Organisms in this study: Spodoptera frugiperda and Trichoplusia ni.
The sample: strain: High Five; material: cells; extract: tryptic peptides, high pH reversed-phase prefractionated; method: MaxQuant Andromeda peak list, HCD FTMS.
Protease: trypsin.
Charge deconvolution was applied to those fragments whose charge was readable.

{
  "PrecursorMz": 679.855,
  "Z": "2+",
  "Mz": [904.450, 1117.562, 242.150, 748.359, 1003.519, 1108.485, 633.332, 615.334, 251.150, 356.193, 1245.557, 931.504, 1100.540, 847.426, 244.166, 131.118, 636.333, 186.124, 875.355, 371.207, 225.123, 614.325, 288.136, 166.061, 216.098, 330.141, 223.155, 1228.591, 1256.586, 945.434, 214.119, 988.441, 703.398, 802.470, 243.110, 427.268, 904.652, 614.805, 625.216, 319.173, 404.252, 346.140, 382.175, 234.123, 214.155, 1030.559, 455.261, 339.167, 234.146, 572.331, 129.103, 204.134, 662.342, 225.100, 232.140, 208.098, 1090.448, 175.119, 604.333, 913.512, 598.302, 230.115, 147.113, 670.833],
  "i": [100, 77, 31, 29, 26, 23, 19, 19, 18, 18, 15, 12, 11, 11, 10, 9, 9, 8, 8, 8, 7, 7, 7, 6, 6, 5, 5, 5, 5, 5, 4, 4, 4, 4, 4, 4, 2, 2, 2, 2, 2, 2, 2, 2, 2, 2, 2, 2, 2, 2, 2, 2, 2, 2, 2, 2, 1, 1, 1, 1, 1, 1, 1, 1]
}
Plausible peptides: {"LQNVGVDSNLSGR": 0.99}
Modified residues: none | Chemical formula: C55H95N19O21 | Calculated monoisotopic mass: 1357.6950 Da | Share of listed intensity explained: 62% | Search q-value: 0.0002 | Taxon: Trichoplusia ni
What each peak is: y1 at 175.119, internal-NV-CO at 186.124, internal-NV at 214.119, a2 at 214.155, b2-NH3 at 225.123, y2 at 232.140, b2 at 242.150, internal-QN at 243.110, y3 at 319.173, b3-NH3 at 339.167, b3 at 356.193, a4 at 427.268, b4 at 455.261, y12-NH3++ at 614.805, y6 at 633.332, y7 at 748.359, y8 at 847.426, y9 at 904.450, y10 at 1003.519, y11-NH3 at 1100.540, y11 at 1117.562, y12-NH3 at 1228.591